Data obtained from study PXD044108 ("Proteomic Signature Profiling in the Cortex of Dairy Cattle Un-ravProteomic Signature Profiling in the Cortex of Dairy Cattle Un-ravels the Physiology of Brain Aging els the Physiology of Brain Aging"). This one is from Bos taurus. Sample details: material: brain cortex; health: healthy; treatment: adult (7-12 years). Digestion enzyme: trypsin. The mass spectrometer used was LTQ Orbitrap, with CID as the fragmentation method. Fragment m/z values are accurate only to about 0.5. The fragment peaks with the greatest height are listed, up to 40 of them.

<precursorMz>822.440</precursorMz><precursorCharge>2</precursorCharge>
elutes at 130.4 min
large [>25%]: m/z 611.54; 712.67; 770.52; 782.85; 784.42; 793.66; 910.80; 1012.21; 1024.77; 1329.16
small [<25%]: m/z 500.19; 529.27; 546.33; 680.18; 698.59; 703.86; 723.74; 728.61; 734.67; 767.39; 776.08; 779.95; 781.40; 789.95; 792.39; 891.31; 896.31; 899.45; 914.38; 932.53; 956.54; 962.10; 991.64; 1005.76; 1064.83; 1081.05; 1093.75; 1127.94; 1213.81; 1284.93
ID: WEDDSTVVTPIILR
Probability correct: 90%
Alternatives: -
Calculated mass: 1642.8566 Da; Bond coverage: 6 of 13; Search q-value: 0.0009; Protein match: 1-phosphatidylinositol 4,5-bisphosphate phosphodiesterase beta-1 (PLCB1, P10894); Position in protein: 31-44; Protein's organism: Bos taurus
What each peak is: 546.33 (b4), 611.54 (y5), 712.67 (y6), 910.80 (y8), 932.53 (b8), 1213.81 (y11), 1329.16 (y12)